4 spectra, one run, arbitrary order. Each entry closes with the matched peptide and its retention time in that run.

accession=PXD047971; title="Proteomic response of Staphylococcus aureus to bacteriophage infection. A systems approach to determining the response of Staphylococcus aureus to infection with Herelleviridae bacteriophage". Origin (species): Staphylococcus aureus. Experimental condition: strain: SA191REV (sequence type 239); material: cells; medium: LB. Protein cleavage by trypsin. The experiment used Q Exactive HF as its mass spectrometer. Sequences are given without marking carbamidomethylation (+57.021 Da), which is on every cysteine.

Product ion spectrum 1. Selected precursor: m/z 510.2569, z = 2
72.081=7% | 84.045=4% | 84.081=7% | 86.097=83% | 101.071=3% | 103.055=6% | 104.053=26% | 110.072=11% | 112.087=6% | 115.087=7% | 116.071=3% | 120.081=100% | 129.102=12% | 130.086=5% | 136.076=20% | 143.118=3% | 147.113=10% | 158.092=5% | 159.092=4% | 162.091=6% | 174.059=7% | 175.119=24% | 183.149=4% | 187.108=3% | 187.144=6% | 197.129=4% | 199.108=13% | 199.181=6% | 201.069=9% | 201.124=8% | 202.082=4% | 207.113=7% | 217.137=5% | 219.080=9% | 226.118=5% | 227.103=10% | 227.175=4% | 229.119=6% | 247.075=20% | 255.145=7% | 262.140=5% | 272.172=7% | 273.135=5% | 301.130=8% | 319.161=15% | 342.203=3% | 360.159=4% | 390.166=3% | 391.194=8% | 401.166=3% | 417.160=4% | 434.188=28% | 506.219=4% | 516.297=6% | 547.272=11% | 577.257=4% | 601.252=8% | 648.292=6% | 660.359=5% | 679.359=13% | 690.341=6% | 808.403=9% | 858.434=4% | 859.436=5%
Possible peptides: {"MDILLN[+0.9840]GDK": 0.99}
Peaks accounted for: 86.097 imm(L/I), 434.188 y4, 104.053 imm(M), 247.075 b2, 319.161 y3, 129.102 y1-H2O, 547.272 y5, 147.113 y1, 219.080 a2, 84.081 imm(K-NH3), 262.140 y2, 130.086 y1-NH3, 660.359 y6, 360.159 b3, 417.160 y4-NH3, 342.203 int. DIL, 401.166 int. LN[+0.9840]GD
Elution time: 70.9 minutes

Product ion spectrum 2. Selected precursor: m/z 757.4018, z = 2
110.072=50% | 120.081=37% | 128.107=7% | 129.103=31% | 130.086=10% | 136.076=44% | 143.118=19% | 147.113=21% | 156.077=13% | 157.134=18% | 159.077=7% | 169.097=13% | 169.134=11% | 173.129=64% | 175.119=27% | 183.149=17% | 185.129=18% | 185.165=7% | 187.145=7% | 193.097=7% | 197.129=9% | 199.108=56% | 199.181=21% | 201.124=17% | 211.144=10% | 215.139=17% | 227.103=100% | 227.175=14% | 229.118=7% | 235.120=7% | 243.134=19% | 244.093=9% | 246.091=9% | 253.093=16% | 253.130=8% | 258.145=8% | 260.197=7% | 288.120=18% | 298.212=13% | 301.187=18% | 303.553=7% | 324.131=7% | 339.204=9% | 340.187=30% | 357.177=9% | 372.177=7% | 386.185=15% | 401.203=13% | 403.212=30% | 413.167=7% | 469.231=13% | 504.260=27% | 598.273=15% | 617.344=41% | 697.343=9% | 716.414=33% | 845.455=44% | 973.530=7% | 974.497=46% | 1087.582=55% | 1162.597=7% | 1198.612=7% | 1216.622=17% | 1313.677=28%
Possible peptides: {"TVPELEEVLTPMR": 0.99}
Peaks accounted for: 173.129 a2, 1087.582 y9, 974.497 y8, 845.455 y7, 617.344 y5, 716.414 y6, 403.212 y3, 340.187 int. PEL, 1313.677 y11, 175.119 y1, 504.260 y4, 1216.622 y10, 201.124 b2, 386.185 y3-NH3, 598.273 int. PELEE, 469.231 int. PELE, 697.343 int. PELEEV, 1198.612 y10-H2O, 372.177 int. ELE
Elution time: 93.3 minutes

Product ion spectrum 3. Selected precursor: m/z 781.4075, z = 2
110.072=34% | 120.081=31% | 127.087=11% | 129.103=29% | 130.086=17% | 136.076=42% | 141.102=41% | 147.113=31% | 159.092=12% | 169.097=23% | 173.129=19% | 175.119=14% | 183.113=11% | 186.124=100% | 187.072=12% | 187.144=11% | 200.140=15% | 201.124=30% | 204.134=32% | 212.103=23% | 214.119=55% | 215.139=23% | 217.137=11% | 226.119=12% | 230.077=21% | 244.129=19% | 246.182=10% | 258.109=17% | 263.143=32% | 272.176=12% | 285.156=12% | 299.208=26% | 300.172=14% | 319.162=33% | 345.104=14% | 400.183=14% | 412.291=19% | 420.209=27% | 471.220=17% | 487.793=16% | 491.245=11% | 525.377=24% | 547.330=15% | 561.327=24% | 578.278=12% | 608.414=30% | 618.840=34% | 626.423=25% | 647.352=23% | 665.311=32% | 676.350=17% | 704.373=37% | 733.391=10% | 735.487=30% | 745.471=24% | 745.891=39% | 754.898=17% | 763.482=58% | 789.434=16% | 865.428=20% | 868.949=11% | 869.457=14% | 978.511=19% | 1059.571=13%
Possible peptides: {"NVADAILSISSATN[+0.9840]GK": 0.99}
Peaks accounted for: 186.124 a2, 214.119 b2, 319.162 y3, 665.311 y7, 204.134 y2, 147.113 y1, 129.103 y1-H2O, 420.209 y4, 865.428 y9, 978.511 y10, 471.220 b5, 258.109 int. ADA, 130.086 y1-NH3, 400.183 b4, 285.156 b3, 578.278 y6, 491.245 y5
Elution time: 87.9 minutes

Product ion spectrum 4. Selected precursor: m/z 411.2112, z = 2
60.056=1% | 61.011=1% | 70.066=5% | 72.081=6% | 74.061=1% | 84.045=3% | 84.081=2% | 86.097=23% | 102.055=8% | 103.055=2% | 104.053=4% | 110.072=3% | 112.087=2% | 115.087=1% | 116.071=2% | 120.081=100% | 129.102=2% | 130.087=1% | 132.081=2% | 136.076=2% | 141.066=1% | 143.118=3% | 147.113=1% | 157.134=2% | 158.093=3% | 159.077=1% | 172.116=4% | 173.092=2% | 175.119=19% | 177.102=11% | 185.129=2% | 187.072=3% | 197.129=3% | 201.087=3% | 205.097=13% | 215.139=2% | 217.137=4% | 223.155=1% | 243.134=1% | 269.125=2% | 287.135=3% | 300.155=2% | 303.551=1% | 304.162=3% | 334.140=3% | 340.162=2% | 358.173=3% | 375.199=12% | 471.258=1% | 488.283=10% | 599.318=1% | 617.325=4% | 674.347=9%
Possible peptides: {"FGEIAER": 0.99}
Peaks accounted for: 120.081 imm(F), 86.097 imm(L/I), 175.119 y1, 205.097 b2, 375.199 y3, 177.102 a2, 488.283 y4, 674.347 y6, 102.055 imm(E), 617.325 y5, 158.093 y1-NH3, 187.072 int. GE, 358.173 y3-NH3, 304.162 y2, 84.045 imm(E-H2O), 201.087 int. AE, 287.135 y2-NH3, 334.140 b3, 300.155 int. GEI, 112.087 imm(R-NH3), 185.129 int. IA, 173.092 int. AE-CO, 157.134 int. IA-CO, 215.139 int. EI-CO, 599.318 y5-H2O, 159.077 int. GE-CO, 471.258 y4-NH3, 243.134 int. EI
Elution time: 63.2 minutes